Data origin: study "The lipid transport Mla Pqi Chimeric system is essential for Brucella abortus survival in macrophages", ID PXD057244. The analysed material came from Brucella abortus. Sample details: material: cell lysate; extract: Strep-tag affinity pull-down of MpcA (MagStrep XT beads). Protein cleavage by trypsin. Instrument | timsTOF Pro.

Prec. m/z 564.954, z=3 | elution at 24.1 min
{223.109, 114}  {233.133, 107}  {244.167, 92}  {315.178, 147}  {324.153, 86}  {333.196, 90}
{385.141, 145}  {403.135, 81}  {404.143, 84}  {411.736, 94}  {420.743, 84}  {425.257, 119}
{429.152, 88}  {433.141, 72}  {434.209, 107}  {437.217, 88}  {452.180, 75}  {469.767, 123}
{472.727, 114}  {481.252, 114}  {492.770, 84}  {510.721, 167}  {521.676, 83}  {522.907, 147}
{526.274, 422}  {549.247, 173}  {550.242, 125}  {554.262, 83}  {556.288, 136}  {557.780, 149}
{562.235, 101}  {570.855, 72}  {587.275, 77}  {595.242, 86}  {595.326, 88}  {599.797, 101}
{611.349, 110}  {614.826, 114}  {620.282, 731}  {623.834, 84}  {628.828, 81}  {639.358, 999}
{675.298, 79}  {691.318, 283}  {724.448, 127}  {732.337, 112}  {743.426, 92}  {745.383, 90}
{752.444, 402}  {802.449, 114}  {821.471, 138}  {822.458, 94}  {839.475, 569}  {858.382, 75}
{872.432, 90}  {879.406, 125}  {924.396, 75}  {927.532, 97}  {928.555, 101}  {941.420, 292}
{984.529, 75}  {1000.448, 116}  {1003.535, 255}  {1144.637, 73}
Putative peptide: RPNGTLISYAAC[+57.0215]GANK (probable)
Mods: carbamidomethylation on C12
Molecular formula: C71H117N23O23S
Monoisotopic mass: 1691.8413 Da
Share of listed intensity explained: 45%
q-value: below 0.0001
Protein match: DUF2147 domain-containing protein (BruAb1_0646, Q57EB3)
Taxon: Brucella abortus
Observed mass: 1691.840 Da
Order not fixed by the main ion series: R1-T5, C12-K16
Fragment ions:
{223.109, 114} [n/a]  {233.133, 107} [n/a]  {244.167, 92} [n/a]  {315.178, 147} [n/a]  {324.153, 86} [n/a]  {333.196, 90} [n/a]
{385.141, 145} [n/a]  {403.135, 81} [n/a]  {404.143, 84} [n/a]  {411.736, 94} [n/a]  {420.743, 84} [n/a]  {425.257, 119} [n/a]
{429.152, 88} [n/a]  {433.141, 72} [n/a]  {434.209, 107} [n/a]  {437.217, 88} [n/a]  {452.180, 75} [n/a]  {469.767, 123} [n/a]
{472.727, 114} [n/a]  {481.252, 114} [n/a]  {492.770, 84} [b9-H2O(2+)]  {510.721, 167} [n/a]  {521.676, 83} [n/a]  {522.907, 147} [n/a]
{526.274, 422} [b5]  {549.247, 173} [y5]  {550.242, 125} [n/a]  {554.262, 83} [n/a]  {556.288, 136} [n/a]  {557.780, 149} [n/a]
{562.235, 101} [n/a]  {570.855, 72} [n/a]  {587.275, 77} [n/a]  {595.242, 86} [n/a]  {595.326, 88} [n/a]  {599.797, 101} [n/a]
{611.349, 110} [n/a]  {614.826, 114} [n/a]  {620.282, 731} [y6]  {623.834, 84} [n/a]  {628.828, 81} [n/a]  {639.358, 999} [b6]
{675.298, 79} [n/a]  {691.318, 283} [y7]  {724.448, 127} [a7]  {732.337, 112} [n/a]  {743.426, 92} [n/a]  {745.383, 90} [n/a]
{752.444, 402} [b7]  {802.449, 114} [n/a]  {821.471, 138} [b8-H2O]  {822.458, 94} [n/a]  {839.475, 569} [b8]  {858.382, 75} [n/a]
{872.432, 90} [n/a]  {879.406, 125} [n/a]  {924.396, 75} [y9-NH3]  {927.532, 97} [n/a]  {928.555, 101} [n/a]  {941.420, 292} [y9]
{984.529, 75} [b9-H2O]  {1000.448, 116} [n/a]  {1003.535, 255} [n/a]  {1144.637, 73} [n/a]